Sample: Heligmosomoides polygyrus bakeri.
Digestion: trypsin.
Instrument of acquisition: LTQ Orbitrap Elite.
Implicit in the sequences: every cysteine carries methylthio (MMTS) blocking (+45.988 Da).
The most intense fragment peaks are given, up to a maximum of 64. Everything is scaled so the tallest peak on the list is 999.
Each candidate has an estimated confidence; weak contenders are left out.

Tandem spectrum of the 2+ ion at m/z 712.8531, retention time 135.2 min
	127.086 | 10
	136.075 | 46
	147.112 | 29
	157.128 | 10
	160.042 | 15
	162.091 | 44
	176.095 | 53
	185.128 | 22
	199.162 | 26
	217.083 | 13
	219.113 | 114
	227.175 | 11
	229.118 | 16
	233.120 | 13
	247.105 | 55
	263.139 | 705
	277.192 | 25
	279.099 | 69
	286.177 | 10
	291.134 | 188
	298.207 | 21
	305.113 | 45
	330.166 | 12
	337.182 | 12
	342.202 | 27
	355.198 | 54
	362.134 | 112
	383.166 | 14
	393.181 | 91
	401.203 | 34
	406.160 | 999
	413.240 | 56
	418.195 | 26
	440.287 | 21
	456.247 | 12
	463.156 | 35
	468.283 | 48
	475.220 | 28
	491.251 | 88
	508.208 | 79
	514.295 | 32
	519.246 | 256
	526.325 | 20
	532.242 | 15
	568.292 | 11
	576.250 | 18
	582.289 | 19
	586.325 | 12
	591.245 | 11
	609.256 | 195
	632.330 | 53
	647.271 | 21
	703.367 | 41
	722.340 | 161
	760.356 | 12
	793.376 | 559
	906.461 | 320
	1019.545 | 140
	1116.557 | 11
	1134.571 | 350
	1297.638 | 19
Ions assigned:
- 136.075: immonium Y
- 147.112: y1
- 185.128: int IA
- 217.083: int TD
- 227.175: int LI
- 229.118: int DL
- 263.139: a2
- 279.099: int YD
- 286.177: int AIT
- 291.134: b2
- 330.166: int ITD
- 342.202: int DLI
- 393.181: y3
- 401.203: int AITD
- 406.160: b3
- 413.240: int DLIA
- 491.251: a4
- 508.208: y4
- 519.246: b4
- 591.245: y5-H2O
- 609.256: y5
- 632.330: b5
- 703.367: b6
- 722.340: y6
- 793.376: y7
- 906.461: y8
- 1019.545: y9
- 1116.557: y10-H2O
- 1134.571: y10
- 1297.638: y11
Call: [+26.0157]-TYDLIAITDMDK, favoured
Measured neutral mass: 1423.692 Da